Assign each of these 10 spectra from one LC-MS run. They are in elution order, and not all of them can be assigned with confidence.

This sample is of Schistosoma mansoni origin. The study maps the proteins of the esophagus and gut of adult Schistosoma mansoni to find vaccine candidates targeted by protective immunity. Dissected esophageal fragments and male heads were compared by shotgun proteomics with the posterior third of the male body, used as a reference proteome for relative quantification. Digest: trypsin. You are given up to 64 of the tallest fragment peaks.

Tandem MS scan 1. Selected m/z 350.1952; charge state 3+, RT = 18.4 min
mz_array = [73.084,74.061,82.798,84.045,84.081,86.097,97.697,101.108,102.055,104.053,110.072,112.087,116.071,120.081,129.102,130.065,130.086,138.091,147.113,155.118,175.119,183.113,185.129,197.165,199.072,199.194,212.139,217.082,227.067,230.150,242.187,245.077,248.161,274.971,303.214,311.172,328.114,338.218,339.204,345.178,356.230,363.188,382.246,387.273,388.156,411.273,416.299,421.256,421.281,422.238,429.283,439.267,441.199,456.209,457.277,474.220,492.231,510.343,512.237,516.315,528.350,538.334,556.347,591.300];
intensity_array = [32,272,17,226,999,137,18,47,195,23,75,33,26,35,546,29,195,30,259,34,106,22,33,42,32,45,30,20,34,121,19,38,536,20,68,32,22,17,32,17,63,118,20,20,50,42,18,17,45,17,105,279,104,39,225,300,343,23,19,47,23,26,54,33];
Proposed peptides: {"KLGGTVEDTK selected as M+1": 0.99}
Formula: C44H78N12O17
Monoisotopic mass: 1046.5608 Da
Bond coverage: 7 of 9
Measured neutral mass: 1047.564 Da (M+1 peak)
Fragment annotation: 74.061 -> y1(2+), 84.045 -> immonium E-18, 84.081 -> immonium K-17, 86.097 -> immonium L/I, 101.108 -> a1, 102.055 -> immonium E, 116.071 -> y2-17(2+), 129.102 -> y1-18, 130.086 -> y1-17, 147.113 -> y1, 199.072 -> DT-18 internal, 217.082 -> DT internal, 227.067 -> ED-18 internal, 230.150 -> y2-18, 242.187 -> b2, 245.077 -> ED internal, 248.161 -> y2, 338.218 -> b4-18, 339.204 -> b4-17, 345.178 -> y3-18, 356.230 -> b4, 363.188 -> y3, 429.283 -> a5, 439.267 -> b5-18, 457.277 -> b5, 474.220 -> y4-18, 492.231 -> y4, 528.350 -> a6, 538.334 -> b6-18, 556.347 -> b6, 591.300 -> y5

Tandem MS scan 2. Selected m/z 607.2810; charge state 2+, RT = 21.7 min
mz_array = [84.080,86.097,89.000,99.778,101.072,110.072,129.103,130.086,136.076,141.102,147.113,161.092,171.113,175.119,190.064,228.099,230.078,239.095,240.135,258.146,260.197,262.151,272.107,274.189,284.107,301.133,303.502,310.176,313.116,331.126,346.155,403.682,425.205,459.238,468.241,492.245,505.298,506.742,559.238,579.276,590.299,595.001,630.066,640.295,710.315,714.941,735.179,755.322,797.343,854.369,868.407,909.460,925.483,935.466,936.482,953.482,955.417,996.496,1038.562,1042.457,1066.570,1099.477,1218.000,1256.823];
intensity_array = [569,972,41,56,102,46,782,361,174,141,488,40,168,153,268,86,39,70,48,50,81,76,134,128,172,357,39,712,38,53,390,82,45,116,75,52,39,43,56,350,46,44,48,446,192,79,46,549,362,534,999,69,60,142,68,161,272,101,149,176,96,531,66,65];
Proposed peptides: {"IGSTGSMSTESR selected as M+1": 0.50, "LGSTGSMSTESR selected as M+1": 0.50}
Measured neutral mass: 1212.547 Da (M+1 peak)
Fragment annotation, taking the likeliest candidate: 86.097 -> immonium L/I, 171.113 -> b2, 175.119 -> y1, 240.135 -> b3-18, 258.146 -> b3, 262.151 -> y2, 492.245 -> y4, 579.276 -> y5, 710.315 -> y6, 797.343 -> y7, 854.369 -> y8, 955.417 -> y9, 1042.457 -> y10, 1099.477 -> y11

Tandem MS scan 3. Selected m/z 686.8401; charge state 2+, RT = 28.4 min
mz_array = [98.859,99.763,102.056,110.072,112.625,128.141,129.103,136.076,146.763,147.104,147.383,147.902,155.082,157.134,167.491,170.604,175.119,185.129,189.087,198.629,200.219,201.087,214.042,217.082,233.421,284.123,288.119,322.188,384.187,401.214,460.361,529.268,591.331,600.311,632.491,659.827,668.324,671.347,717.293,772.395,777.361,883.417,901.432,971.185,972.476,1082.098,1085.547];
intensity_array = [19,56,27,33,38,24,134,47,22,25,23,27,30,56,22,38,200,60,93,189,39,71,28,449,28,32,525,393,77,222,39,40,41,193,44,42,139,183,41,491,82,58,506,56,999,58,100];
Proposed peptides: {"SEALAETAAQPER": 0.99}
Formula: C56H93N17O23
Monoisotopic mass: 1371.6630 Da
Bond coverage: 9 of 12
Measured neutral mass: 1371.666 Da
Fragment annotation: 102.056 -> immonium E, 157.134 -> AL-28 internal, 175.119 -> y1, 185.129 -> AL internal, 189.087 -> a2, 201.087 -> EA internal, 217.082 -> b2, 288.119 -> b3, 384.187 -> y3-17, 401.214 -> y3, 529.268 -> y4, 600.311 -> y5, 671.347 -> y6, 772.395 -> y7, 901.432 -> y8

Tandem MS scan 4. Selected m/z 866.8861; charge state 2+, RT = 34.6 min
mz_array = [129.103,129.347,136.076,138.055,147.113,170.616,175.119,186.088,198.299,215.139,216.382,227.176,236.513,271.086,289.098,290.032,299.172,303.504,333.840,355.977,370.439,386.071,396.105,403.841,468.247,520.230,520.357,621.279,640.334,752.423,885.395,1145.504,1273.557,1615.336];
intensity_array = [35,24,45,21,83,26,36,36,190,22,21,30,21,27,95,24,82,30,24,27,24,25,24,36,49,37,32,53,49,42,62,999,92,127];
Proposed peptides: {"LGQC[Carbamidomethyl]QPYTYTGC[Carbamidomethyl]GAR selected as M+1": 0.99}
Formula: C72H110N22O24S2
Monoisotopic mass: 1730.7505 Da
Bond coverage: 7 of 14
Measured neutral mass: 1731.758 Da (M+1 peak)
Fragment annotation: 136.076 -> immonium Y, 175.119 -> y1, 186.088 -> GQ internal, 289.098 -> QC[Carbamidomethyl] internal, 299.172 -> b3, 520.230 -> y5, 621.279 -> y6, 885.395 -> y8, 1145.504 -> y10, 1273.557 -> y11

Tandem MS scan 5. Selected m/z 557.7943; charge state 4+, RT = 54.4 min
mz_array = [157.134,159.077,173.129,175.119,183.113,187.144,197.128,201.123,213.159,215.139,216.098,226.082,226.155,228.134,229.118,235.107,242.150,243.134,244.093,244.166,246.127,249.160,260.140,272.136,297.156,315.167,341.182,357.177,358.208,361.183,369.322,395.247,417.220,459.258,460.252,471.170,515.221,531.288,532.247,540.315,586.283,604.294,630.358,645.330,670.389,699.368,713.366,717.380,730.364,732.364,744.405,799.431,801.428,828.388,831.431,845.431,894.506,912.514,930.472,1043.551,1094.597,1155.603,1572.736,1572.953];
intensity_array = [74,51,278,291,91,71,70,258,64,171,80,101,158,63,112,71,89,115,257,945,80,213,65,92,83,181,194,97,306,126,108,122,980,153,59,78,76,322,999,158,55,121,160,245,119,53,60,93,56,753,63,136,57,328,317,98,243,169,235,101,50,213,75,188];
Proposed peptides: {"[Carbamidomethyl]-KKLEQDINELEVSLDGANR": 0.40, "KK[Carbamidomethyl]LEQDINELEVSLDGANR": 0.10, "K[Carbamidomethyl]KLEQDINELEVSLDGANR": 0.10}
Measured neutral mass: 2227.148 Da
Fragment annotation, taking the likeliest candidate: 173.129 -> SL-28 internal, 175.119 -> y1, 183.113 -> SL-18 internal, 201.123 -> SL internal, 215.139 -> LE-28 internal, 216.098 -> QD-28 internal, 228.134 -> IN internal, 229.118 -> DI internal, 243.134 -> LE internal, 244.093 -> QD internal, 272.136 -> y2-17, 357.177 -> QDI internal, 417.220 -> y4, 515.221 -> y5-17, 532.247 -> y5, 645.330 -> y6, 699.368 -> b11(2+), 732.364 -> y7, 799.431 -> b6, 831.431 -> y8, 894.506 -> b7-18, 912.514 -> b7, 1155.603 -> b9

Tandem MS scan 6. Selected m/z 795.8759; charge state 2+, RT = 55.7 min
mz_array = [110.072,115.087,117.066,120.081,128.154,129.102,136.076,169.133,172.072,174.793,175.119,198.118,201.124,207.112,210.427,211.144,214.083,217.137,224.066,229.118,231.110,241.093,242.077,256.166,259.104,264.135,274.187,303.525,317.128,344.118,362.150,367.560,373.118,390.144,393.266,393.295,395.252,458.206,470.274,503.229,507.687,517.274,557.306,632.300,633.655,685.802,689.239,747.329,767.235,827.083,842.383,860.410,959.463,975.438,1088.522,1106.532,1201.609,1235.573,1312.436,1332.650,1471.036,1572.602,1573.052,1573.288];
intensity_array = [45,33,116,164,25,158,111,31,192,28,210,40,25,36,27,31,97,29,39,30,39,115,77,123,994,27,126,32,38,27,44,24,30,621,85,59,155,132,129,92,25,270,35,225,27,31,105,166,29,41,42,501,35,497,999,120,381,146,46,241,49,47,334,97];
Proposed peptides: {"[Carbamidomethyl]-SNMIIDLDDNEVR": 0.65}
Measured neutral mass: 1589.737 Da
Fragment annotation: 117.066 -> a1, 175.119 -> y1, 201.124 -> ID-28 internal, 229.118 -> ID internal, 231.110 -> a2, 241.093 -> b2-18, 242.077 -> b2-17, 259.104 -> b2, 274.187 -> y2, 362.150 -> a3, 373.118 -> b3-17, 390.144 -> b3, 503.229 -> b4, 517.274 -> y4, 632.300 -> y5, 747.329 -> y6, 860.410 -> y7, 975.438 -> y8, 1088.522 -> y9, 1201.609 -> y10, 1332.650 -> y11

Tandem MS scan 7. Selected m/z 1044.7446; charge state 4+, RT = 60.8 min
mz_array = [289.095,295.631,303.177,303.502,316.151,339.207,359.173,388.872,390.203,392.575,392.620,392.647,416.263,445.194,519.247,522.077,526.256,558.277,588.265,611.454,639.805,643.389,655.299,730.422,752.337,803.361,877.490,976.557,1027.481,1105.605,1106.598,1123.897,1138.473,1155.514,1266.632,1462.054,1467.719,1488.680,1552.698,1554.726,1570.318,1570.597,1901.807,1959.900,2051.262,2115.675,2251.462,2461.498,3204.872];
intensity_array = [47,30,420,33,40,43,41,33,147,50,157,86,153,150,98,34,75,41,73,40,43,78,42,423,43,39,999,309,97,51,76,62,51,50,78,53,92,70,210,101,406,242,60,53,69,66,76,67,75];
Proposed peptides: {"VVC[Carbamidomethyl]QDTGQPSIGHHM[Oxidation]GPLETGQIYSGGSC[Carbamidomethyl]EVFSNLIGAR selected as M+1": 0.35, "VVC[Carbamidomethyl]QDTGQP[Oxidation]SIGHHMGPLETGQIYSGGSC[Carbamidomethyl]EVFSNLIGAR selected as M+1": 0.10, "VVC[Carbamidomethyl]QDTGQPSIGHHMGP[Oxidation]LETGQIYSGGSC[Carbamidomethyl]EVFSNLIGAR selected as M+1": 0.10}
Measured neutral mass: 4174.949 Da (M+1 peak)
Fragment annotation, taking the likeliest candidate: 289.095 -> C[Carbamidomethyl]Q internal, 303.177 -> y3, 359.173 -> b3, 416.263 -> y4, 643.389 -> y6, 730.422 -> y7, 877.490 -> y8, 976.557 -> y9, 1105.605 -> y10

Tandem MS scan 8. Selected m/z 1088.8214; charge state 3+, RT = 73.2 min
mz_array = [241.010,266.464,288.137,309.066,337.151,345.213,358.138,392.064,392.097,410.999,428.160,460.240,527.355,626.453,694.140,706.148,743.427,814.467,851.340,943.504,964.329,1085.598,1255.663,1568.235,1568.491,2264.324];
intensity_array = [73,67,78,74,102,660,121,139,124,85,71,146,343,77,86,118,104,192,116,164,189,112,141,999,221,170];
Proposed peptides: {"VMGMGQNMGYDAQNDAYVDM[Oxidation]IEAGIIDPTK selected as M+1": 0.30, "VMGMGQNM[Oxidation]GYDAQNDAYVDMIEAGIIDPTK selected as M+1": 0.15, "VMGM[Oxidation]GQNMGYDAQNDAYVDMIEAGIIDPTK selected as M+1": 0.10}
Measured neutral mass: 3263.442 Da (M+1 peak)
Fragment annotation, taking the likeliest candidate: 288.137 -> b3, 345.213 -> y3, 358.138 -> QND internal, 460.240 -> y4, 743.427 -> y7, 814.467 -> y8, 943.504 -> y9

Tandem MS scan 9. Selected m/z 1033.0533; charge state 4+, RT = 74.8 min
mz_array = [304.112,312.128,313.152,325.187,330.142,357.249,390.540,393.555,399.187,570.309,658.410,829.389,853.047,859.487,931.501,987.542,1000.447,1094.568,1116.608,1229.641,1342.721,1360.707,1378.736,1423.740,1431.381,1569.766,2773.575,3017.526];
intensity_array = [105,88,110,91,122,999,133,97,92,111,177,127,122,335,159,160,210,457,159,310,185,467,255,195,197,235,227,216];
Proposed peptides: {"QKPN[Deamidated]TPLEQIIDPINSQSINLINQSINQQSNSTILPK": 0.30, "Q[Deamidated]KPNTPLEQIIDPINSQSINLINQSINQQSNSTILPK": 0.10, "QKPNTPLEQ[Deamidated]IIDPINSQSINLINQSINQQSNSTILPK": 0.05, "QKPNTPLEQIIDPINSQSINLINQSINQQSNSTILPK selected as M+1": 0.05}
Measured neutral mass: 4128.184 Da
Fragment annotation, taking the likeliest candidate: 312.128 -> NSQ-18 internal, 325.187 -> PIN internal, 330.142 -> NSQ internal, 357.249 -> y3, 658.410 -> y6, 859.487 -> y8, 987.542 -> y9, 1229.641 -> y11, 1342.721 -> y12, 1360.707 -> b12-18, 1378.736 -> b12

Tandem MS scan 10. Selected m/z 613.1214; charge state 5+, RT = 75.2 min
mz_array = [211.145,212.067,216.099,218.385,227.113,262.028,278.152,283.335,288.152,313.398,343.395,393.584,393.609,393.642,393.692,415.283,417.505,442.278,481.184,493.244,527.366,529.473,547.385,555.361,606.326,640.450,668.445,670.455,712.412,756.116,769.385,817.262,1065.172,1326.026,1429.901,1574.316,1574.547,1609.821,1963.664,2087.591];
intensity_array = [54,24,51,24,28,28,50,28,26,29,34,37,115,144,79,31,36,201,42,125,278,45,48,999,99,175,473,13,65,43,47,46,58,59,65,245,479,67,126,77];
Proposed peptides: {"SRVVLLPIDGSEHAERAFQWYLTNMK selected as M+1": 0.90}
Formula: C138H214N38O39S
Monoisotopic mass: 3059.5651 Da
Bond coverage: 7 of 25
Measured neutral mass: 3060.571 Da (M+1 peak)
Fragment annotation: 211.145 -> LP internal, 216.099 -> TN internal, 227.113 -> b2-17, 278.152 -> y2, 442.278 -> b4, 493.244 -> y4, 527.366 -> a5, 555.361 -> b5, 606.326 -> y5, 640.450 -> a6, 668.445 -> b6, 769.385 -> y6